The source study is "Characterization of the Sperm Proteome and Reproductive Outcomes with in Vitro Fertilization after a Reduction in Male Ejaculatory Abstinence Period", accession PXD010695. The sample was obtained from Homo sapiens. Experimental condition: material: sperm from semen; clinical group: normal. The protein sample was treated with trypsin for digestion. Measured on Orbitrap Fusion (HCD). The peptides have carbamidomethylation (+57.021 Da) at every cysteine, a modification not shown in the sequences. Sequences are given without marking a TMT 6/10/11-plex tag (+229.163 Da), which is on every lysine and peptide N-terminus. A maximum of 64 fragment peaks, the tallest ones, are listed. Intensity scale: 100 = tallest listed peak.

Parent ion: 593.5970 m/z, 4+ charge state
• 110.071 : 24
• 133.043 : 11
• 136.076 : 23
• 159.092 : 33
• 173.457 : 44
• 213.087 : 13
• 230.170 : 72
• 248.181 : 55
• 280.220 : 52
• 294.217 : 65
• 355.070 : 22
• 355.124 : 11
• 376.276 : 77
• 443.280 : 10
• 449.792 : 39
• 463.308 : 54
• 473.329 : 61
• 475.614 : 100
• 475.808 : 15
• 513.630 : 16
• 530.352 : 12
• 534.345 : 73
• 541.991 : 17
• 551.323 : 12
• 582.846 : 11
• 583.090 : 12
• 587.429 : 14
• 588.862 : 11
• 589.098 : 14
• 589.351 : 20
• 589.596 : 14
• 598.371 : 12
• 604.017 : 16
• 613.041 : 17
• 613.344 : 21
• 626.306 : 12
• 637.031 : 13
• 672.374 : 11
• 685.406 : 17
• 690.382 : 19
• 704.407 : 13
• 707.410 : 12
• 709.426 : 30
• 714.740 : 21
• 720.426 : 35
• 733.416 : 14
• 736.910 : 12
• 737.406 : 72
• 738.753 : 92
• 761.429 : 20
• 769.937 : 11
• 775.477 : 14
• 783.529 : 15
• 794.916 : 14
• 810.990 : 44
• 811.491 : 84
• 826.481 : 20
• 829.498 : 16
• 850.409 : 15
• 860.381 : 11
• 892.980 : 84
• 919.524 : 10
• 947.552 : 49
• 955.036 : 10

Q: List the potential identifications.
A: KPVDGTRPDNLWASK
Estimated confidence: 99%
Competing matches: -

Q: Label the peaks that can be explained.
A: 159.092: imm W, 213.087: int. PD, 230.170: tag ion, 294.217: b1^2, 376.276: y1, 449.792: b4^2, 463.308: y2, 475.614: b9^3, 513.630: b10^3, 534.345: y3, 551.323: b11^3, 587.429: b1, 589.098: parent-H2O^4, 589.351: parent-H2O^4 M+1, 589.596: parent-H2O^4 M+2, 613.344: b12^3, 637.031: b13^3, 704.407: b9-NH3^2, 720.426: y4, 737.406: y11^2, 761.429: b10-NH3^2, 769.937: b10^2, 794.916: y12^2, 826.481: b11^2, 892.980: y14^2, 919.524: b12^2, 947.552: y6, 955.036: b13^2

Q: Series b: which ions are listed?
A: b1, b4, b9, b10, b11, b12 and b13.

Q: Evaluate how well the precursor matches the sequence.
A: From the calculated m/z, 593.5980, an error of -1.7 ppm follows.

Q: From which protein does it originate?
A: Spermatogenesis-associated protein 31H1 (SPATA31H1, Q68DN1), residues 1374 to 1388.

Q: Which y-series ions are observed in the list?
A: y1, y2, y3, y4, y6, y11, y12 and y14.